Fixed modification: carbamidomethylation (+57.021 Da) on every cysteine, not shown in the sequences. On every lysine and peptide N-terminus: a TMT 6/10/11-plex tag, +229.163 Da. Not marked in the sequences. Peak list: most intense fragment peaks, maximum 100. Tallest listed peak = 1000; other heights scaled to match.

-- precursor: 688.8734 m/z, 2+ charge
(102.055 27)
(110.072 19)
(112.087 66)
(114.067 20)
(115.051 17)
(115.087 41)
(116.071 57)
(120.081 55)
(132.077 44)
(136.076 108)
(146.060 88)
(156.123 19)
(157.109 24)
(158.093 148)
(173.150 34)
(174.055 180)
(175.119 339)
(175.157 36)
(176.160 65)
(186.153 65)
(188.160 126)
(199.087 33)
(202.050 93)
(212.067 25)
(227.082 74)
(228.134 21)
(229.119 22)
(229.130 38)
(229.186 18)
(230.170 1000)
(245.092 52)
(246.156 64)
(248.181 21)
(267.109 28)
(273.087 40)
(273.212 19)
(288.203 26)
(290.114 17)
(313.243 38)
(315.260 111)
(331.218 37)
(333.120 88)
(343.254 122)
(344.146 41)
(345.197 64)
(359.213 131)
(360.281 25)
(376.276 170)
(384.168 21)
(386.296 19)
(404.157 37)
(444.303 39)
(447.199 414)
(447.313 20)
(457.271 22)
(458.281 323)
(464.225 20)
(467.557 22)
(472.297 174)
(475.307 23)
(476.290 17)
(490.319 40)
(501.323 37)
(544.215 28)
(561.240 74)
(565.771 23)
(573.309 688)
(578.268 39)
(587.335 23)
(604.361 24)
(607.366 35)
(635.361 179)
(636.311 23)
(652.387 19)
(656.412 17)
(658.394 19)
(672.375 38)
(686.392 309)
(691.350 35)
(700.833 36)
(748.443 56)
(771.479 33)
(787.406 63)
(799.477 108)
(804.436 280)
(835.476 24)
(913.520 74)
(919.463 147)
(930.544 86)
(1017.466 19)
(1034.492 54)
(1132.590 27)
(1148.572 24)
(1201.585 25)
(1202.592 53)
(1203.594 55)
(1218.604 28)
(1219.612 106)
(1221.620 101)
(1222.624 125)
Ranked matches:
- LDDLINW[Dioxidation]AR (90%)
PTMs: dioxidation on W7
Cleavages seen: 8 of 8
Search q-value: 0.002
Protein: NADH dehydrogenase [ubiquinone] iron-sulfur protein 7, mitochondrial (Ndufs7, Q9DC70)
Position in protein: 78-86
Taxon: Mus musculus
Observed mass: 1375.732 Da
Residues the ladder does not order: none
Assigned peaks: 230.170 whole tag, 573.309 b3, 447.199 y3-17, 175.119 y1, 458.281 b2, 686.392 b4, 804.436 y6, 158.093 y1-17, 919.463 y7, 343.254 b1, 315.260 a1, 799.477 b5, 333.120 int. NW[Dioxidation], 913.520 b6, 561.240 y4-17, 112.087 R-17 immonium, 246.156 y2, 787.406 y6-17, 1034.492 y8, 344.146 int. DDL, 578.268 y4, 229.130 y2-17, 404.157 int. NW[Dioxidation]A, 691.350 y5, 771.479 a5, 157.109 y1-18, 229.119 int. DL, 228.134 int. IN, 464.225 y3, 1017.466 y8-17, 658.394 a4, 290.114 int. W[Dioxidation]A

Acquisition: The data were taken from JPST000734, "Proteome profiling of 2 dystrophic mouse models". Sampled organism(s): Mus musculus. Experimental condition: strain: C57BL/6 background; material: tibialis anterior muscle; health: mixed: healthy and Duchenne muscular dystrophy models; time: 16 weeks of age; multiplexed genotypes: wild type, mdx, mdx52 (3 mice each); fraction: IEF fraction 23. The peptides come from proteins digested with trypsin. Run on Q Exactive, fragmented with HCD.